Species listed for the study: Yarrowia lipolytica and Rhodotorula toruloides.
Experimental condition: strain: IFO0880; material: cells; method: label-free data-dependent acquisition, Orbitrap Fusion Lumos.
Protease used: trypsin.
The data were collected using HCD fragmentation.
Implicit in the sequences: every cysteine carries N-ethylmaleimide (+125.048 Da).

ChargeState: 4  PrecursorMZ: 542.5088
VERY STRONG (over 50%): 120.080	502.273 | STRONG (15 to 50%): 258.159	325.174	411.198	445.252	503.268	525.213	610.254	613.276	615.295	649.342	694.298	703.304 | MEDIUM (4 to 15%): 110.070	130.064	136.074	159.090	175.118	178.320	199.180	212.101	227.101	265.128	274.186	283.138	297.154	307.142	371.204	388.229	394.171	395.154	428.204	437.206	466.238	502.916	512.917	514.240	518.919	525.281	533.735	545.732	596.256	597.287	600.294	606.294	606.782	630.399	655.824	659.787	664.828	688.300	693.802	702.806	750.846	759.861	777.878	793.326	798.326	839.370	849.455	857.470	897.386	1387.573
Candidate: NPAQMAPEVGAEVSLFGGNVR plus an aluminium ion in place of three protons (+23.958 Da), site not determined (90%)
Measured neutral mass: 2166.006 Da
Labelled peaks: y1 at 175.118, y2 at 274.186, y3 at 388.229, y4 at 445.252, y5 at 502.273, y6 at 649.342, y6++ at 325.174, y8 at 849.455, y12++ at 615.295, y13++ at 664.828, y15++ at 777.878, b2 at 212.101, b3 at 283.138, b4 at 411.198, b6 at 613.276, b8 at 839.370, y3-NH3 at 371.204, y12-H2O++ at 606.294, y12-NH3++ at 606.782, y13-H2O++ at 655.824, b3-H2O at 265.128, b4-NH3 at 394.171, b5-NH3 at 525.213, b6-NH3 at 596.256, b14-H2O at 1387.573, internal PE at 227.101, internal PAQ at 297.154, imm F at 120.080